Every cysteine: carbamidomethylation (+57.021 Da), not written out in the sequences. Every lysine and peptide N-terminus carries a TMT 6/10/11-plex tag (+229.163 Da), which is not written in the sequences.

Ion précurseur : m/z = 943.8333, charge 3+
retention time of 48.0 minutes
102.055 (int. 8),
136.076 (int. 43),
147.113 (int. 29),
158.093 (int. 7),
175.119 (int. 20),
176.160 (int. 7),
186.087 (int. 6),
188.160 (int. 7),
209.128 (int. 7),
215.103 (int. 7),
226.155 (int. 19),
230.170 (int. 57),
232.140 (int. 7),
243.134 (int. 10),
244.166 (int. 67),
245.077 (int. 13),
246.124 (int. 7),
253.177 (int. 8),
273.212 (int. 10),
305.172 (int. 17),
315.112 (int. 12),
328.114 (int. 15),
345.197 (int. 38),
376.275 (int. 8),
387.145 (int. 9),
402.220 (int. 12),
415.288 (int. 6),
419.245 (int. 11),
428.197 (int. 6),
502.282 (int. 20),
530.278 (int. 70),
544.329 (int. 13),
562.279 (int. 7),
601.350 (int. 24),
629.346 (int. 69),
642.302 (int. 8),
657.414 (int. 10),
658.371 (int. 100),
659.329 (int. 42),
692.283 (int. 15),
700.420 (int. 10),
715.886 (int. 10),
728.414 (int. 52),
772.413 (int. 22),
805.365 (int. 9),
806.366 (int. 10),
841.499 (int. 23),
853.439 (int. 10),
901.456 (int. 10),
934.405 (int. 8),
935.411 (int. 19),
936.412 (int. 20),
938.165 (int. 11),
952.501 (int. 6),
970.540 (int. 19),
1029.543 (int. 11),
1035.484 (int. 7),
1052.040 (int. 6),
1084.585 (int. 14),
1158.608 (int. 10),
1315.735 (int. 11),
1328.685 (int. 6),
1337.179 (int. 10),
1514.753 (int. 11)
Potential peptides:
1. DGQVVLENVSEDGKELPGCLGR, probability 99%
Modifications: only the fixed ones
Chemical formula: C114[13C]8H203N31[15N]2O41S
Mass error: +1.3 ppm
Matched intensity: 65%
Species: Mus musculus
Observed mass: 2828.478 Da
Fragment assignments:
* 102.055 = immonium E
* 158.093 = y1-NH3
* 175.119 = y1
* 186.087 = int. GQ
* 230.170 = intact tag
* 232.140 = y2
* 243.134 = int. LE
* 245.077 = int. ED
* 315.112 = int. PGC
* 345.197 = b1
* 402.220 = b2
* 415.288 = int. GK
* 428.197 = int. LPGC
* 502.282 = a3
* 530.278 = b3
* 544.329 = int. GKE
* 562.279 = y5
* 601.350 = a4
* 629.346 = b4
* 642.302 = y6-NH3
* 657.414 = int. GKEL
* 658.371 = y10 2+
* 659.329 = y6
* 700.420 = a5
* 715.886 = y11 2+
* 728.414 = b5
* 772.413 = y7
* 841.499 = b6
* 901.456 = y8
* 938.165 = parent-NH3 3+
* 970.540 = b7
* 1029.543 = b15 2+
* 1084.585 = b8
* 1315.735 = y10
* 1514.753 = b12

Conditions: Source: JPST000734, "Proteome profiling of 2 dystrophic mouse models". The material is from Mus musculus. Sample conditions: strain: C57BL/6 background; material: tibialis anterior muscle; health: mixed: healthy and Duchenne muscular dystrophy models; time: 80 weeks of age; multiplexed genotypes: wild type, mdx, mdx52 (3 mice each); fraction: IEF fraction 25. The protease here was trypsin. The peptide ions were fragmented by HCD; the mass spectrometer was Q Exactive.